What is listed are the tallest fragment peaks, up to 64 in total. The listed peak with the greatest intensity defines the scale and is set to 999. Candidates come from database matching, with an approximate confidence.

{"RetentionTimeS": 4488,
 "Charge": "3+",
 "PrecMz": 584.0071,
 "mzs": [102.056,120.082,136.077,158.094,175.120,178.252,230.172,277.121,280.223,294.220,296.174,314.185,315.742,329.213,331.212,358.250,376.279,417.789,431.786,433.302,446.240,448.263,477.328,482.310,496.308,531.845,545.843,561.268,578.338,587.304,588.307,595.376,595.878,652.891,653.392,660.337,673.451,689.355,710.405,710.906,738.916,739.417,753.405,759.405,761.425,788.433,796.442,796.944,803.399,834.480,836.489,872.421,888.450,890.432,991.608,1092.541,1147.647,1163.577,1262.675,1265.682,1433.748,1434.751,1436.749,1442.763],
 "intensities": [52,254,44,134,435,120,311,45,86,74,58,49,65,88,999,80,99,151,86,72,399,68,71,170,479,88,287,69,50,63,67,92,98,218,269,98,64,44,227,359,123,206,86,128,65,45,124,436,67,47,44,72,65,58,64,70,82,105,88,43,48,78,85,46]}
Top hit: (+229.16)-K(+229.16)AGFEVVDDGVR - 0.99
Elemental formula: C72[13C]8H130N18[15N]2O23; Theoretical neutral mass: 1748.9827 Da; Error: +9.6 ppm; Bond coverage: 11 of 11
Matched peaks:
102.056: immonium E
120.082: immonium F
158.094: y1-NH3+
175.120: y1+
230.172: cleaved tag
277.121: internal-FE
294.220: b1++
314.185: y3-NH3+
331.212: y3+
358.250: b3++
431.786: b4++
446.240: y4+
496.308: b5++
545.843: b6++
561.268: y5+
595.376: b7++
595.878: b7++ 13C
652.891: b8++
653.392: b8++ 13C
660.337: y6+
710.405: b9++
710.906: b9++ 13C
738.916: b10++
739.417: b10++ 13C
759.405: y7+
888.450: y8+
991.608: b5+
1092.541: y10+
1163.577: y11+

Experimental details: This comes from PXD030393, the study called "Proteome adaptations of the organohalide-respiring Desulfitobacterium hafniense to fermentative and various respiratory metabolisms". Organism: Desulfitobacterium hafniense DCB-2. Sample conditions: strain: DCB-2; material: cells; extract: OFF-Gel peptide fraction; fraction: 02. The digesting enzyme was trypsin. The peptide ions were fragmented by HCD; the mass spectrometer was Orbitrap Fusion Lumos.